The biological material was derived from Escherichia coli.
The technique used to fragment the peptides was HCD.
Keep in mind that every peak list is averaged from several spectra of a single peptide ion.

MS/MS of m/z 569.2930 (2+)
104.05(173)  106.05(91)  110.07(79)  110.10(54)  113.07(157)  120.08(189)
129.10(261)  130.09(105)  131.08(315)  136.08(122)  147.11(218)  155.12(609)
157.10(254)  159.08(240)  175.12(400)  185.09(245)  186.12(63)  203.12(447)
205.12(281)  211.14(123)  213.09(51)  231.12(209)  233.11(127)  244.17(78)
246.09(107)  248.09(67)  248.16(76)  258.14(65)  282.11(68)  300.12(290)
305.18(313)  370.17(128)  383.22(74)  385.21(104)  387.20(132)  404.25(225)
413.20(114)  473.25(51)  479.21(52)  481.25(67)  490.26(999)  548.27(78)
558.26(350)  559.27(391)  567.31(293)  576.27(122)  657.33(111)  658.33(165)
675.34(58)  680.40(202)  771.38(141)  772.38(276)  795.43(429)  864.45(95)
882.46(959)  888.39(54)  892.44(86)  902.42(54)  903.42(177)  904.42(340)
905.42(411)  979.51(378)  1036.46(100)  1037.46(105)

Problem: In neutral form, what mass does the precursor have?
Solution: From (m/z − 1.00728) × 2 we get 1136.571 Da.

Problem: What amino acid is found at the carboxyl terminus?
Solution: The residue is lysine (K).

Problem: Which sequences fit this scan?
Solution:
* GTPSDIYVGTK, secure, 99%

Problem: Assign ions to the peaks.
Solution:
y1 147.11
y2 248.16
y3 305.18
y4 404.25
y5 567.31
y6 680.40
y7 795.43
y8 882.46
y9 979.51
y9(2+) 490.26
b2 159.08
y1-H2O 129.10
y1-NH3 130.09
y8-H2O 864.45
y9-H2O(2+) 481.25
a2 131.08
internal-VGT 258.14
internal-PSD-H2O 282.11
internal-PSD 300.12
internal-PSDI 413.20
internal-SDIY 479.21
internal-PSDIY 576.27
internal-PSDIYV 675.34
imm(Y) 136.08

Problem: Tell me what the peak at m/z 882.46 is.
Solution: The ion at m/z 882.46 is y8, corresponding to the last 8 residues (SDIYVGTK), charge 1+.